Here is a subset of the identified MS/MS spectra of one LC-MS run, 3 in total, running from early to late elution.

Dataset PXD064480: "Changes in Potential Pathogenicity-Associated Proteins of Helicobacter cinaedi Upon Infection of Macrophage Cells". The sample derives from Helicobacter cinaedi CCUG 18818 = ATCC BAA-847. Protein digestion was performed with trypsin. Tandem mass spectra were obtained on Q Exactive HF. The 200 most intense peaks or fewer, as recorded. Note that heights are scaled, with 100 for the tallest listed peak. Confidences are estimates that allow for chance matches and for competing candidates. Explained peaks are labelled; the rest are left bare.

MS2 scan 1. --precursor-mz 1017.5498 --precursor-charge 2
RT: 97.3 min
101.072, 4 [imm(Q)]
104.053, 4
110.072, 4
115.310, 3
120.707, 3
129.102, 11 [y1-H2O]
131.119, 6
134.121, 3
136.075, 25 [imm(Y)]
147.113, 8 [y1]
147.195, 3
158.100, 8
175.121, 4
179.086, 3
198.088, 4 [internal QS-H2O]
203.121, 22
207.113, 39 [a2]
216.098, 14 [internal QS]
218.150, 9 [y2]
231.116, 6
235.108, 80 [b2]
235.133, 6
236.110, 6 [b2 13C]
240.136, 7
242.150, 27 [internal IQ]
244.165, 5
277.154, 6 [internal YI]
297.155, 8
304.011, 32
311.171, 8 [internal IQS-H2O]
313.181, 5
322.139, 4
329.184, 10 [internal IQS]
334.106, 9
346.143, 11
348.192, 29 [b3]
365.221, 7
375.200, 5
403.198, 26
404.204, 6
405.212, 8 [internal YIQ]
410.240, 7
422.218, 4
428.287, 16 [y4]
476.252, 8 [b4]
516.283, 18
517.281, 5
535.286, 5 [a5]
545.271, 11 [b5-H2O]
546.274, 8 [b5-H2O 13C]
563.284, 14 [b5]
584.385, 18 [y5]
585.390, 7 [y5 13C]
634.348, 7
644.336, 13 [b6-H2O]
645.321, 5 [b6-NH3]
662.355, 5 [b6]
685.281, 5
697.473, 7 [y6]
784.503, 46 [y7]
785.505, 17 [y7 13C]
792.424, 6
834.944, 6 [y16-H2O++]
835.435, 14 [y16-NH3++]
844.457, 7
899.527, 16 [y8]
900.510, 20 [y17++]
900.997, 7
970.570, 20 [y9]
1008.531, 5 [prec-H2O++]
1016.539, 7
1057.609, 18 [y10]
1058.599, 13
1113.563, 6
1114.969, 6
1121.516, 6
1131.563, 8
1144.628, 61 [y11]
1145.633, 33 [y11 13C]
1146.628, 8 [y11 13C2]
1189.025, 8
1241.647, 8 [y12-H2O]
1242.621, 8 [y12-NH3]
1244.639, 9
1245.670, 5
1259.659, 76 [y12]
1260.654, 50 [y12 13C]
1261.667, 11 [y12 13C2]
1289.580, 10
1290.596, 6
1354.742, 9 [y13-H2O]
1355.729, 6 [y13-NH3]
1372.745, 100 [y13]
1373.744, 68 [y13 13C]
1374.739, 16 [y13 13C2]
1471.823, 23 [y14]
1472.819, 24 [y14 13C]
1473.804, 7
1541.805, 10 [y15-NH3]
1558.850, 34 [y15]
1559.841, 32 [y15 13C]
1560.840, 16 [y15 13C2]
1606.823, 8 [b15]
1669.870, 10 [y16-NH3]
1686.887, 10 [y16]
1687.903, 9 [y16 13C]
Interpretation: AYIQSVLDSSADSIRPIAK
P(correct): 0.99
Also possible: nothing close
Share of listed intensity explained: 77%
Cleavages seen: 16 of 18

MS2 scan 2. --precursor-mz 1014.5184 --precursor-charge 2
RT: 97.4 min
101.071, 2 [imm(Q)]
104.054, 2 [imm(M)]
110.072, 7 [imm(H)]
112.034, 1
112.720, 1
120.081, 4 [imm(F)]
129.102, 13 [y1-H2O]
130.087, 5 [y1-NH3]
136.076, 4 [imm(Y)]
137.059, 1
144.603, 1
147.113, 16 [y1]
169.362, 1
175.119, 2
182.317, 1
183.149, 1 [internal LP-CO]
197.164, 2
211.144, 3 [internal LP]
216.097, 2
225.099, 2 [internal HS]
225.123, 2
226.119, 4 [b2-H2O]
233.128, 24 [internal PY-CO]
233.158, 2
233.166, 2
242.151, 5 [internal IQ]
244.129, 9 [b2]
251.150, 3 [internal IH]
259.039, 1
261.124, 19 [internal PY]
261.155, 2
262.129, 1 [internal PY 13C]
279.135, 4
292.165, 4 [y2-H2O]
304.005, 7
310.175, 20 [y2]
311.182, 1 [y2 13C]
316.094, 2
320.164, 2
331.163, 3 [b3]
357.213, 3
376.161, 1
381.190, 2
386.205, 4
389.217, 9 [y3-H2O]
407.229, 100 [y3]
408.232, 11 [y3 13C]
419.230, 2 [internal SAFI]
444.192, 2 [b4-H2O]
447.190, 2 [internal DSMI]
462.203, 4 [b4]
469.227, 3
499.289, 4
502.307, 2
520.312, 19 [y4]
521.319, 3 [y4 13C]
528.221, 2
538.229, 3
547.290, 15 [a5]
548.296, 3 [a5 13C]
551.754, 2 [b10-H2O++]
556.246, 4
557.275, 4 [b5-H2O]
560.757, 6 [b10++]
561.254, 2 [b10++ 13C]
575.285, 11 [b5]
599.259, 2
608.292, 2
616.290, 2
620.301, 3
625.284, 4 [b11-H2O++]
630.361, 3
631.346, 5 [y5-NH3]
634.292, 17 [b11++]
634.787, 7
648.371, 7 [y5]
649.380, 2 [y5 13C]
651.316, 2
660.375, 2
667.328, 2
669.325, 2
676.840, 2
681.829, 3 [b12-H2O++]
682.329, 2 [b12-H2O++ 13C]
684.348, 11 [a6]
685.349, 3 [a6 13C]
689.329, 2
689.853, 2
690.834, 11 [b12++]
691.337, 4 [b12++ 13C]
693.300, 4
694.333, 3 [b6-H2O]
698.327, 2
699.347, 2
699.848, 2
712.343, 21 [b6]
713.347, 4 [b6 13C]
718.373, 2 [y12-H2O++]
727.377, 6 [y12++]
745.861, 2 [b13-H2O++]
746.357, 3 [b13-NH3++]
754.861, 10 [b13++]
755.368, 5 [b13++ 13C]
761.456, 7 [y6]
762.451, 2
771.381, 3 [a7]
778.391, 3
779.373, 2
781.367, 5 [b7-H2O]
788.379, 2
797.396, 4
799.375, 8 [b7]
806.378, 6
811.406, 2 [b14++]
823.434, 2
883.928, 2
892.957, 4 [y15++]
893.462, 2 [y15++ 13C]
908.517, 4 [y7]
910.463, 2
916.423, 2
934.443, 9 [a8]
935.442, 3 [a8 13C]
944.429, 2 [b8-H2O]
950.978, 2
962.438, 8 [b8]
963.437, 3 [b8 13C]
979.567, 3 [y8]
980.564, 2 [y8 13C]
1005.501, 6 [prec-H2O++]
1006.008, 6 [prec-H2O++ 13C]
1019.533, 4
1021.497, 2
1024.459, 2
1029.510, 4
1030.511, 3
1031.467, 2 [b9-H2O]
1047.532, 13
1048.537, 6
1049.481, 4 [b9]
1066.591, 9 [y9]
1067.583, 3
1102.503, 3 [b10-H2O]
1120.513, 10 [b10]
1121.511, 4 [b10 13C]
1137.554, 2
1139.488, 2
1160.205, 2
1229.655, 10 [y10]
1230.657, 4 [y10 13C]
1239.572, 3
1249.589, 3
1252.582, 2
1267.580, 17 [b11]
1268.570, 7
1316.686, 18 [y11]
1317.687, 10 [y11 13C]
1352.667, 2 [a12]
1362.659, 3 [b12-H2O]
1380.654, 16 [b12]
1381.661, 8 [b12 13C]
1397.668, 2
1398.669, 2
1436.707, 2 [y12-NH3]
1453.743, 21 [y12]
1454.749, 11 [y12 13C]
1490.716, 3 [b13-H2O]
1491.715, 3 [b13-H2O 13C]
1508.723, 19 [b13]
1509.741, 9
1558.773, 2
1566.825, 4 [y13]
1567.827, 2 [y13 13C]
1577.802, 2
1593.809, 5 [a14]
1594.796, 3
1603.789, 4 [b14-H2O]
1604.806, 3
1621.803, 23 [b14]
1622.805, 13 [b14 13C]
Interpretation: KDSMIHSYSAFIQLPYK
P(correct): 0.99
Also possible: nothing close
Share of listed intensity explained: 79%
Cleavages seen: 15 of 16

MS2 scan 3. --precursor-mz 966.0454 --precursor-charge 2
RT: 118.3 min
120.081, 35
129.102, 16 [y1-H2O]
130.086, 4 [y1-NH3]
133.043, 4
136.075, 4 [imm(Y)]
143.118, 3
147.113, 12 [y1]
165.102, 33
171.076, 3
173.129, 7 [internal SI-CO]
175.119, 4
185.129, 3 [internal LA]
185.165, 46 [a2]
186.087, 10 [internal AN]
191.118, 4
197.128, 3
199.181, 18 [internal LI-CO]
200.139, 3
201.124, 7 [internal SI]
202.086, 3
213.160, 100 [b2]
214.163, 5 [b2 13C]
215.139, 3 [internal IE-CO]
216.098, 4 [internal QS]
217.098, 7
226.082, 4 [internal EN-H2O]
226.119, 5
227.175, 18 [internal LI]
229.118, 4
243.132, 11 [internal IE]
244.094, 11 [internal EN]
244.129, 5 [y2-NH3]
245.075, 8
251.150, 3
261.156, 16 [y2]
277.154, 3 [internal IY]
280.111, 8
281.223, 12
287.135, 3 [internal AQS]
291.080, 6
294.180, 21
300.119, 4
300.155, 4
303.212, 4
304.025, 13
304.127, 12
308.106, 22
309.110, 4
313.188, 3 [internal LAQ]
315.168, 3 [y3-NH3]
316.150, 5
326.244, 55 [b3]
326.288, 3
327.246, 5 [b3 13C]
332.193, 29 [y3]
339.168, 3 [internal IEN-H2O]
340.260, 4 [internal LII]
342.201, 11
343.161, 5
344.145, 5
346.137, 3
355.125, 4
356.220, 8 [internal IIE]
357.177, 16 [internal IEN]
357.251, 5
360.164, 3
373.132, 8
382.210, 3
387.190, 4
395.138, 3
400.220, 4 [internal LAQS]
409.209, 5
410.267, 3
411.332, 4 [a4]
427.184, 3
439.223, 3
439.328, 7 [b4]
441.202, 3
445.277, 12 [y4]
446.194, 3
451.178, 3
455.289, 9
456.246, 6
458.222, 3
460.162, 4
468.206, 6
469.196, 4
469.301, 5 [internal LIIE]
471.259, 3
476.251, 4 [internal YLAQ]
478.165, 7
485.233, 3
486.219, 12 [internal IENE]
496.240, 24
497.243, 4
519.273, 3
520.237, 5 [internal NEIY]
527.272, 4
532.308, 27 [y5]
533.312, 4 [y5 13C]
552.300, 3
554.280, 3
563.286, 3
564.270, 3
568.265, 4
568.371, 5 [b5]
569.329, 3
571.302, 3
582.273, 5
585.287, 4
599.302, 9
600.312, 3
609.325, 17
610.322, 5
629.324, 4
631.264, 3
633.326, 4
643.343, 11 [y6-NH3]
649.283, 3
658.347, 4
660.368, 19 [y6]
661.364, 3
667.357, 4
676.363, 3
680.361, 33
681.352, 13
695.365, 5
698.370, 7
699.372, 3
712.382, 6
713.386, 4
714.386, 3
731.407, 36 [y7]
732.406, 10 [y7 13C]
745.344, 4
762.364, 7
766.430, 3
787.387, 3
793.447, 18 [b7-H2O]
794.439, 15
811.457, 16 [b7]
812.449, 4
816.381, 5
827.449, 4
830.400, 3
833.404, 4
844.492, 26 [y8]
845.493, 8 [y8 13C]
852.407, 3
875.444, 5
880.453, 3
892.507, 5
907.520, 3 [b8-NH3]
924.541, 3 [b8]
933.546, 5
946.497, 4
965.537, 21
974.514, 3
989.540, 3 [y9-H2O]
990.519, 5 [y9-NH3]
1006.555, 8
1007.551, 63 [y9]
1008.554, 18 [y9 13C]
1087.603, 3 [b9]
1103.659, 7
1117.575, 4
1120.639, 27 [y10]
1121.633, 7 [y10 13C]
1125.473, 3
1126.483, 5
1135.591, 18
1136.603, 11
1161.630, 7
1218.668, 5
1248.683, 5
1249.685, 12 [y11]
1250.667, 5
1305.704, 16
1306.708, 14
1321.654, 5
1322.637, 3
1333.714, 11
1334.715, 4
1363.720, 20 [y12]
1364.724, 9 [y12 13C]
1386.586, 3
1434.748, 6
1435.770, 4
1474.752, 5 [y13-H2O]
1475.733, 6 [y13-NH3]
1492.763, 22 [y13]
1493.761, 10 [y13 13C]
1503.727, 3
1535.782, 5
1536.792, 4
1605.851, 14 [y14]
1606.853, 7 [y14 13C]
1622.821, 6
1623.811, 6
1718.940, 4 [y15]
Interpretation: VLIIENEIYLAQSIANK
P(correct): 0.99
Also possible: nothing close
Share of listed intensity explained: 52%
Cleavages seen: 15 of 16